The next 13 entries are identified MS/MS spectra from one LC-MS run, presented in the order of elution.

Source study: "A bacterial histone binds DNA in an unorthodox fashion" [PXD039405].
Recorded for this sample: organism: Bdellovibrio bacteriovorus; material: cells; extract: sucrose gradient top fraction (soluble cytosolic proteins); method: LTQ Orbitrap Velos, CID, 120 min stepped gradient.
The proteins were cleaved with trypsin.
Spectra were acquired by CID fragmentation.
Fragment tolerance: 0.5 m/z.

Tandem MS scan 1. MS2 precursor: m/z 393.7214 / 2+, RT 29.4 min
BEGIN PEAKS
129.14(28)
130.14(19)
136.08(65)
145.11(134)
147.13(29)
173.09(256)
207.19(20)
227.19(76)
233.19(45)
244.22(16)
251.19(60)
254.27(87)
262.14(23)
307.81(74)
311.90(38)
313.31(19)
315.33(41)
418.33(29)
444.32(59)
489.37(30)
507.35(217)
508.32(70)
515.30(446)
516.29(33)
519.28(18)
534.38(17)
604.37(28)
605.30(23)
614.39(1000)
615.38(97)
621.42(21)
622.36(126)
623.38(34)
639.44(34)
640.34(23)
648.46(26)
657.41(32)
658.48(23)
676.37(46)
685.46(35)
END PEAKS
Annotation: y1-H2O (129.14) | a2 (145.11) | y1 (147.13) | b2 (173.09) | y2-NH3 (227.19) | b3-H2O (254.27) | y6²⁺ (307.81) | y3 (315.33) | y5 (515.30) | y5+i (516.29) | y6 (614.39) | y6+i (615.38) | b7-H2O (622.36) | b7-H2O+i (623.38) | b7 (640.34) | y7 (685.46)
Ranked matches: {"TAVAEAPK": 0.99}
Elemental formula: C34H59N9O12; Error: -0.1 ppm; Bonds covered: 5 of 7

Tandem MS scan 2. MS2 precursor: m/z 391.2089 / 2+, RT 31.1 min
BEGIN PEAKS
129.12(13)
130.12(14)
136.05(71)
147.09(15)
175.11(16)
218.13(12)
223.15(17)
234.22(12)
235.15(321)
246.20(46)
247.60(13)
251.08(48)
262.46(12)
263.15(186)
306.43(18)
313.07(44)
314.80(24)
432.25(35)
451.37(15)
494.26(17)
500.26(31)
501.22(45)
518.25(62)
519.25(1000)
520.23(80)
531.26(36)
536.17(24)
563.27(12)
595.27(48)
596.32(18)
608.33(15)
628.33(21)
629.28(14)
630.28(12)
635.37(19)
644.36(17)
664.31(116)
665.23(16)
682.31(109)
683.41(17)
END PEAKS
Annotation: imm. Y (136.05) | a2 (235.15) | y2 (246.20) | b2 (263.15) | y4 (432.25) | y5-H2O (501.22) | b5-H2O (518.25) | y5 (519.25) | y5+i (520.23) | b5 (536.17) | y6-H2O (664.31) | y6-H2O+i (665.23) | y6 (682.31) | y6+i (683.41)
Ranked matches: {"VYSGEVK": 0.98}
Elemental formula: C35H56N8O12; Error: +1.9 ppm; Bonds covered: 4 of 6

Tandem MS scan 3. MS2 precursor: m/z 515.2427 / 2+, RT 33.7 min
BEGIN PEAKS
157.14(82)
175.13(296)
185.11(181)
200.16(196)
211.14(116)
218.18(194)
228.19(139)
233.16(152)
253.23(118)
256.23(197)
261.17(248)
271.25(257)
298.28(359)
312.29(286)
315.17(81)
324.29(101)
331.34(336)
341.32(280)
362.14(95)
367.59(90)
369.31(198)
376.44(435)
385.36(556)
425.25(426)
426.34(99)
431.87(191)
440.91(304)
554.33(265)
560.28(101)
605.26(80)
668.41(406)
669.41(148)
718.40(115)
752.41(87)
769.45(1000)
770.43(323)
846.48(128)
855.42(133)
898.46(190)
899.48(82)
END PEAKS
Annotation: y1-H2O (157.14) | y1 (175.13) | a2 (233.16) | b2 (261.17) | y2 (312.29) | b3 (362.14) | y6²⁺ (385.36) | y3 (425.25) | y3+i (426.34) | y7-H2O²⁺ (440.91) | y4 (554.33) | b5 (605.26) | y5 (668.41) | y5+i (669.41) | b6 (718.40) | y6-NH3 (752.41) | y6 (769.45) | y6+i (770.43) | b7 (855.42) | y7 (898.46) | y7+i (899.48)
Ranked matches: {"METNELHR": 0.99}
Elemental formula: C41H68N14O15S; Error: -0.1 ppm; Bonds covered: 7 of 7

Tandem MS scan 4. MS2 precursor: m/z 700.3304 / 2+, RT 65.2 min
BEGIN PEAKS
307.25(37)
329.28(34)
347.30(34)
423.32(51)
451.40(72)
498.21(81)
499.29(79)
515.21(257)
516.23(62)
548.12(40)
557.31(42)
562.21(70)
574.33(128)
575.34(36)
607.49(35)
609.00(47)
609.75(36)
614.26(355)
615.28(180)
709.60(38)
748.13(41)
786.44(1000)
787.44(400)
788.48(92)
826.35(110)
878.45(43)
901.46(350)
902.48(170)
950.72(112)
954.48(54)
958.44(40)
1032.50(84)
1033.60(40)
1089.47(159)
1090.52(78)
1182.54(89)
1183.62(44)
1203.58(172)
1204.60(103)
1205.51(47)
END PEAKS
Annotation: y3-H2O (329.28) | y3 (347.30) | y8²⁺ (451.40) | b5 (499.29) | y5-NH3 (557.31) | y5 (574.33) | y5+i (575.34) | b6 (614.26) | b6+i (615.28) | y7 (786.44) | y7+i (787.44) | b8 (826.35) | y8 (901.46) | y8+i (902.48) | b9 (954.48) | y9 (1032.50) | y9+i (1033.60) | y10 (1089.47) | y10+i (1090.52) | b11 (1182.54) | b11+i (1183.62) | y11 (1203.58) | y11+i (1204.60)
Ranked matches: {"VPNGMDPDQVEAK": 0.99}
Elemental formula: C58H94N16O22S; Error: +0.9 ppm; Bonds covered: 9 of 12

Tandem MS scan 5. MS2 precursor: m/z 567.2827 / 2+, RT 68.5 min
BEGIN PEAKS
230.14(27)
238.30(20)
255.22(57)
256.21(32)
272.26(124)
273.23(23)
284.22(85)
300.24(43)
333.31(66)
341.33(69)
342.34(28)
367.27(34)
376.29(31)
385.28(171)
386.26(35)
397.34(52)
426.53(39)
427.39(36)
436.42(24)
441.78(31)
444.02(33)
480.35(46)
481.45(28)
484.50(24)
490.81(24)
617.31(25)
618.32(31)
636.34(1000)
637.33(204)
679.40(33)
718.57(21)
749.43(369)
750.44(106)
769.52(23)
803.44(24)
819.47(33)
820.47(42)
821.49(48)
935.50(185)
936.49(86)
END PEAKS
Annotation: y3 (333.31) | b3-H2O (367.27) | b3 (385.28) | b3+i (386.26) | b4-H2O (480.35) | y6-H2O (618.32) | y6 (636.34) | y6+i (637.33) | y7 (749.43) | y7+i (750.44) | y8 (935.50) | y8+i (936.49)
Ranked matches: {"TPWISSEASR": 0.90}
Elemental formula: C49H76N14O17; Error: -0.4 ppm; Bonds covered: 4 of 9

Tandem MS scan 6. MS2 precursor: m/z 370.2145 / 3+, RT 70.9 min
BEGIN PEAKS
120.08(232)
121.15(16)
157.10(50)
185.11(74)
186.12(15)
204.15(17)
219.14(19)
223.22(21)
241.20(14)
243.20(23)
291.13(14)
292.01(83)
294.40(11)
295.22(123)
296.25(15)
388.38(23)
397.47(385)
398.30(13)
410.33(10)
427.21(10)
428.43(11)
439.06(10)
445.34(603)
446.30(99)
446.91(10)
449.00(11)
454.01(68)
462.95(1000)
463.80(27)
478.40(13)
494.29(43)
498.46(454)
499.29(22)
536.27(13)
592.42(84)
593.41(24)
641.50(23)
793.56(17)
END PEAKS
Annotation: b2 (185.11) | y7-H2O²⁺ (388.38) | y7²⁺ (397.47) | y8²⁺ (462.95) | y9²⁺ (498.46)
Ranked matches: {"IAMPTAHLVR": 0.85}
Elemental formula: C49H85N15O12S; Error: -0.6 ppm; Bonds covered: 3 of 9

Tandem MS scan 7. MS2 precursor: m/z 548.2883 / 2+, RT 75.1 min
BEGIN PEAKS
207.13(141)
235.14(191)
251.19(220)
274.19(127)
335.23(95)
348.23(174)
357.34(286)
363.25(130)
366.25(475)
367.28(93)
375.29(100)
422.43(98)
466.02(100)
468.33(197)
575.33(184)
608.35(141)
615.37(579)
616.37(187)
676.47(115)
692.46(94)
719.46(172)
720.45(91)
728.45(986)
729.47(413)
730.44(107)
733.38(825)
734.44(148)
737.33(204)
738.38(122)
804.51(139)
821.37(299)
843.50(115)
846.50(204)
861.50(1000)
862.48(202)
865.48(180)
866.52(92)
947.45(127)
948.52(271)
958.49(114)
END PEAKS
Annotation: a2 (207.13) | b2 (235.14) | b3-H2O (274.19) | a4 (335.23) | b4 (363.25) | y3 (375.29) | y5 (575.33) | b7 (608.35) | y6 (676.47) | y7 (733.38) | y7+i (734.44) | y8 (804.51) | y9-H2O (843.50) | y9 (861.50) | y9+i (862.48) | y10 (948.52)
Ranked matches: {"FSGAGTSILDK": 0.99}
Elemental formula: C48H78N12O17; Error: +1.1 ppm; Bonds covered: 8 of 10

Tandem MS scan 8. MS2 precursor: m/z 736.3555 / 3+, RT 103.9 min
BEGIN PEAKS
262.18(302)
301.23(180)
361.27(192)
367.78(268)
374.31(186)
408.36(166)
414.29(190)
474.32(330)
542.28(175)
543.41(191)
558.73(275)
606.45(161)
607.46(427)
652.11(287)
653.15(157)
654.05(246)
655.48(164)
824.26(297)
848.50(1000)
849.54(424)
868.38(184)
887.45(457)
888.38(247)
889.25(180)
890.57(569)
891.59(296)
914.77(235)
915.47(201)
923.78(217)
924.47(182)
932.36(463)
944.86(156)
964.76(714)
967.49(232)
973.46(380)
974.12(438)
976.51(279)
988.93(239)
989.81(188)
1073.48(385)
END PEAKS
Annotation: y2 (262.18) | b2 (301.23) | y3 (361.27) | y6²⁺ (367.78) | b3 (414.29) | y4 (474.32) | b4 (542.28) | b10-H2O²⁺ (607.46) | y7 (848.50) | y7+i (849.54) | b7 (887.45) | b7+i (888.38) | b16²⁺ (973.46) | y8 (976.51) | b8 (1073.48)
Ranked matches: {"YHIQTEDWGTQNPYLVSR": 0.99}
Elemental formula: C99H143N27O31; Error: +0.2 ppm; Bonds covered: 11 of 17

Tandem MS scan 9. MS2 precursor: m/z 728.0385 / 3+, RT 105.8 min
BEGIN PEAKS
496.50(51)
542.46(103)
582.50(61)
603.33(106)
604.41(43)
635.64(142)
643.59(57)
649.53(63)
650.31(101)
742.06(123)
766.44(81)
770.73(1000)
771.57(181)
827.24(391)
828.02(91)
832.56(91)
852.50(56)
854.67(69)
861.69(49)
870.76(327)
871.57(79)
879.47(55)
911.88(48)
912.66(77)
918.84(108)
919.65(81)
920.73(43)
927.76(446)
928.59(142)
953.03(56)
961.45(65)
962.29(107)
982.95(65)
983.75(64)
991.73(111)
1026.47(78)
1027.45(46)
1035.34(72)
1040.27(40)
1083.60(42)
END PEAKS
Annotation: y11²⁺ (542.46) | y12²⁺ (635.64) | y14²⁺ (742.06) | y15²⁺ (770.73) | y16²⁺ (827.24) | y8 (832.56) | y17²⁺ (870.76) | y18²⁺ (927.76) | y19²⁺ (991.73) | y11 (1083.60)
Ranked matches: {"LSQNSLGVNWGGHGISEAISR": 0.99}
Elemental formula: C93H148N30O31; Error: +0.5 ppm; Bonds covered: 9 of 20

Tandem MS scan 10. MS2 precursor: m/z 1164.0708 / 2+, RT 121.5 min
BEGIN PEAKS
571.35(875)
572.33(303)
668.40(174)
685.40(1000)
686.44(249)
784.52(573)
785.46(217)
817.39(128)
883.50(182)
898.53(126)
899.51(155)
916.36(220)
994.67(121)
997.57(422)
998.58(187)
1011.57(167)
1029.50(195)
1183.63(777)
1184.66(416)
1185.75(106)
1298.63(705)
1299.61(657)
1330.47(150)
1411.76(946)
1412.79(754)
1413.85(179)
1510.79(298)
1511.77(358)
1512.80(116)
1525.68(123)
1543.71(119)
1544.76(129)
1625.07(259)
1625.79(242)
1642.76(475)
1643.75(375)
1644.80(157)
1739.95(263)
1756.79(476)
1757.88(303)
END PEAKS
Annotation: y5 (571.35) | y5+i (572.33) | y6-NH3 (668.40) | y6 (685.40) | y6+i (686.44) | y7 (784.52) | y7+i (785.46) | b8 (817.39) | y8 (883.50) | b9-H2O (898.53) | b9-NH3 (899.51) | b9 (916.36) | y9 (997.57) | y9+i (998.58) | b10-H2O (1011.57) | b10 (1029.50) | y11 (1183.63) | y11+i (1184.66) | y12 (1298.63) | y12+i (1299.61) | b13 (1330.47) | y13 (1411.76) | y13+i (1412.79) | y14 (1510.79) | b15-H2O (1525.68) | b15 (1543.71) | b15+i (1544.76) | b16-NH3 (1625.79) | b16 (1642.76) | b16+i (1643.75) | b17 (1756.79) | b17+i (1757.88)
Ranked matches: {"GGSLDNC[Carbamidomethyl]IVLDGENVVNPEGLR": 0.90}
Elemental formula: C96H159N29O36S; Error: +2.0 ppm; Bonds covered: 9 of 21

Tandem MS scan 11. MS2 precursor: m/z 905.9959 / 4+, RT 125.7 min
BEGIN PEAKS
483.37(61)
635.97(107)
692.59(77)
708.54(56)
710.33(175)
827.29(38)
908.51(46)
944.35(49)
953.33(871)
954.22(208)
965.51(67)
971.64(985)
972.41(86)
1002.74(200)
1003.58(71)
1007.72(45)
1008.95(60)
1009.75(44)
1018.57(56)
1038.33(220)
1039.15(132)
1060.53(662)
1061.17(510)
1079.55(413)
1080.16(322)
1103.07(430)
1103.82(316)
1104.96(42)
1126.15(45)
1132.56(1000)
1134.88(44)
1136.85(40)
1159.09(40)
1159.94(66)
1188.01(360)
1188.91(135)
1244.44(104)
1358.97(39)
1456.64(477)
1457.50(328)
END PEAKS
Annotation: y18³⁺ (635.97) | b8 (710.33) | y18²⁺ (953.33) | y28³⁺ (971.64) | y19²⁺ (1002.74) | y29³⁺ (1008.95) | b11-NH3 (1018.57) | y20²⁺ (1038.33) | y31³⁺ (1060.53) | y32³⁺ (1079.55) | y21²⁺ or y33³⁺ (1103.07) | y10 (1103.82) | y10+i (1104.96) | y23²⁺ (1188.01) | y24²⁺ (1244.44) | y28²⁺ (1456.64)
Ranked matches: {"VQSAGPGIPVEVLGLEAVPAAGDKFDIVKDEVTATK": 0.90}
Elemental formula: C162H266N40O53; Error: +5.4 ppm; Bonds covered: 10 of 35

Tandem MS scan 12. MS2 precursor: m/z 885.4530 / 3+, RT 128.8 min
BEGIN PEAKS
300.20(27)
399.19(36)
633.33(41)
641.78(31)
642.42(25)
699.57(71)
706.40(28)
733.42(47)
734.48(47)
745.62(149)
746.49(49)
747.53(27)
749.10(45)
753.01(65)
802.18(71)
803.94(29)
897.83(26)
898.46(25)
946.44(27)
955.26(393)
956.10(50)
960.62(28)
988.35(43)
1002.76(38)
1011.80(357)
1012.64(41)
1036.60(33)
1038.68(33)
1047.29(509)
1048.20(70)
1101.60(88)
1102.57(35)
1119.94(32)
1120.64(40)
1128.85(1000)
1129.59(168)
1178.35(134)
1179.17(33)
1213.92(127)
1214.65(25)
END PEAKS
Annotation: b3 (300.20) | b4 (399.19) | b6 (633.33) | y10²⁺ (641.78) | y11²⁺ (699.57) | y5 (706.40) | y12²⁺ (749.10) | y16²⁺ (955.26) | y17²⁺ (1011.80) | y18²⁺ (1047.29) | b10 (1101.60) | b10+i (1102.57) | y19²⁺ (1128.85) | y20²⁺ (1178.35) | y21²⁺ (1213.92)
Ranked matches: {"DIAVYALNQLGVDQYGLDLM[Oxidation]DRR": 0.99}
Elemental formula: C115H184N32O38S; Error: +7.6 ppm; Bonds covered: 11 of 22

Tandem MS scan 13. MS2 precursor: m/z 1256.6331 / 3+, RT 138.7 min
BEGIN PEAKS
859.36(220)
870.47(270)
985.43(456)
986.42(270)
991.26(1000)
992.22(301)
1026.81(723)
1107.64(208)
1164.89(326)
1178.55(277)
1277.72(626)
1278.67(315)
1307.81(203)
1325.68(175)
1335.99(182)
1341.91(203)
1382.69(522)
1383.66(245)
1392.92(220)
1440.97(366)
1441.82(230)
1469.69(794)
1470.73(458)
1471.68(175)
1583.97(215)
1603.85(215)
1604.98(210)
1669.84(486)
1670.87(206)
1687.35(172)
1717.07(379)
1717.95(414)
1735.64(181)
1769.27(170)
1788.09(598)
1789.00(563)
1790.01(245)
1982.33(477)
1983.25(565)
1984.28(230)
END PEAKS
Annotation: b16²⁺ (859.36) | y7 (870.47) | y8 (985.43) | y8+i (986.42) | y19²⁺ (991.26) | y20²⁺ (1026.81) | b11 (1107.64) | y22²⁺ (1164.89) | b12 (1178.55) | b13 (1277.72) | b13+i (1278.67) | y12 (1325.68) | b27²⁺ (1335.99) | y13 (1382.69) | y13+i (1383.66) | b29-H2O²⁺ or b14 (1440.97) | y14 (1469.69) | y14+i (1470.73) | b15 (1603.85) | b15+i (1604.98) | y16 (1669.84) | y16+i (1670.87) | b16 (1717.07) | b16+i (1717.95) | b17 (1788.09) | b17+i (1789.00)
Ranked matches: {"SHSALDLAQLAAVYYIAPDVSISGGLGIDTQEDYSK": 0.90}
Elemental formula: C167H259N41O58; Error: +5.2 ppm; Bonds covered: 14 of 35